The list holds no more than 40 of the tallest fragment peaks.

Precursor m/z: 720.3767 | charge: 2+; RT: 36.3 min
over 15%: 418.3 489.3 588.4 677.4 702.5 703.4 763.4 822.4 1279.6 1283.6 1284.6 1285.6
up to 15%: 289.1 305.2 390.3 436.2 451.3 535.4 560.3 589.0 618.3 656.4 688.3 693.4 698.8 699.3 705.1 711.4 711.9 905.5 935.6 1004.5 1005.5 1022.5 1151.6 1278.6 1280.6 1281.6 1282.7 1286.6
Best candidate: [TMTpro]-MVSAEISENR
Probability correct: 0.99
Runners-up: n/a
Formula: C53[13C]7H103N15[15N]2O21S
Mass error: -1.5 ppm
Cleavages seen: 7 of 9
Protein match: Splicing regulator SDE2 (SDE2, Q6IQ49)
Residues: 182-191
Taxon: Homo sapiens
Measured neutral mass: 1438.739 Da
Order not fixed by the main ion series: S3-A4, N9-R10
Labelled peaks: y2 289.1, y3 418.3, y5 618.3, y8 905.5, y9 1004.5, b1 436.2, b2 535.4, b4 693.4, b5 822.4, b6 935.6, b7 1022.5, b8 1151.6, precursor-H2O²⁺ 711.4, y9 iso1 1005.5

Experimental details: The sample under study is from Homo sapiens. Experimental condition: strain: Ramos; material: cells; extract: streptavidin enrichment of probe-labelled proteins (protein-directed ABPP); method: TMT multiplex, MS3, Orbitrap; multiplexed conditions: DMSO or competitors FWG-1A, FWG-1B, FWG-2A, FWG-2B (50 µM, 3 h) followed by alkyne probes FWG-3A, FWG-3B, FWG-4A, FWG-4B (10 µM, 1 h); fraction: 05. The sample was digested using trypsin. Fragment ions were generated by CID. Low-resolution MS/MS; allow 0.5 m/z on fragment masses.